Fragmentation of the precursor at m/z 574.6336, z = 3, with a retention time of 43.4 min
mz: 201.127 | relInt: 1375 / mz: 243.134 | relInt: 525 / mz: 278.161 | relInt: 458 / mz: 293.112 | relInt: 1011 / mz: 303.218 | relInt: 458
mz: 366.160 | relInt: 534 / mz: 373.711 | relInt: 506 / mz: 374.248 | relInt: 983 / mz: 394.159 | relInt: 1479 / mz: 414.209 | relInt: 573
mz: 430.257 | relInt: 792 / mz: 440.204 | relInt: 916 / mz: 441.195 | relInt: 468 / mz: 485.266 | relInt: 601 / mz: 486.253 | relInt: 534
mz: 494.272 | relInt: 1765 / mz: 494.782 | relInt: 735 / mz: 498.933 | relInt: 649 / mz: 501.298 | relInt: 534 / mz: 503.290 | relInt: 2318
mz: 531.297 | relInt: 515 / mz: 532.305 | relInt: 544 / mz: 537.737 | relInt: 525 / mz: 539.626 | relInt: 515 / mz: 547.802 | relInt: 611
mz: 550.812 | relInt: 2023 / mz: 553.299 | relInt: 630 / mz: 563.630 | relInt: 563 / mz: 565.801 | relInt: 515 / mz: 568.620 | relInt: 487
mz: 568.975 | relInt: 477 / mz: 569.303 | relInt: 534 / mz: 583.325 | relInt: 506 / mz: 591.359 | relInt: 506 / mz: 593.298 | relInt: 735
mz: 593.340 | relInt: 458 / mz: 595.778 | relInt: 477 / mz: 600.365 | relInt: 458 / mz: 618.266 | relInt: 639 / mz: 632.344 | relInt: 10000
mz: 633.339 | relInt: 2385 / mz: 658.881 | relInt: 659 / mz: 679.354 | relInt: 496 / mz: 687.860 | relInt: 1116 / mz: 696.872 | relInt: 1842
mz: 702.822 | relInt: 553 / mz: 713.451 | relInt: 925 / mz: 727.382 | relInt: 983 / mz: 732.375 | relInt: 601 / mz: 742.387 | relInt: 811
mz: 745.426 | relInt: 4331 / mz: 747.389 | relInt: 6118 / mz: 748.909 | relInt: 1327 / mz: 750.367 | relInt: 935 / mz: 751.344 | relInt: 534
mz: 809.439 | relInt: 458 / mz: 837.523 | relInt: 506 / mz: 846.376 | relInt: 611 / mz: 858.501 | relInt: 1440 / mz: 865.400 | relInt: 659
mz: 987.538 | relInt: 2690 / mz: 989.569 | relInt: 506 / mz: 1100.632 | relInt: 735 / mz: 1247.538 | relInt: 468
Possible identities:
* DLTEYLELLEEAKR (99%)
Matched intensity: 60%
From protein: Threonine--tRNA ligase (thrS, A0ABY0M127)
Precursor neutral mass: 1720.879 Da
Order not shown by the fragments: D1-L2, E4-Y5, K13-R14
Fragment assignments: 201.127 = a2, 243.134 = internal-LE, 293.112 = internal-EY, 303.218 = y2, 374.248 = y3, 394.159 = internal-TEY, 441.195 = b4-H2O, 485.266 = y8-H2O++, 494.272 = y8++, 503.290 = y4, 550.812 = y9++, 568.620 = precursor-H2O+++, 632.344 = y5, 687.860 = y11-H2O++, 696.872 = y11++, 745.426 = y6, 747.389 = y12++, 846.376 = b7-H2O, 858.501 = y7, 987.538 = y8, 1100.632 = y9

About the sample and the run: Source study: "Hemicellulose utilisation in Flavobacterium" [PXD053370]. Biological source: Flavobacterium sp. F52. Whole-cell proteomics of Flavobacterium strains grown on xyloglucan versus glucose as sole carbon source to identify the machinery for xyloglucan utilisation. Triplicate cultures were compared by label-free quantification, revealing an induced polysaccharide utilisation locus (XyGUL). Proteins were subjected to digestion with trypsin. Mass spectrometer used: Orbitrap Fusion.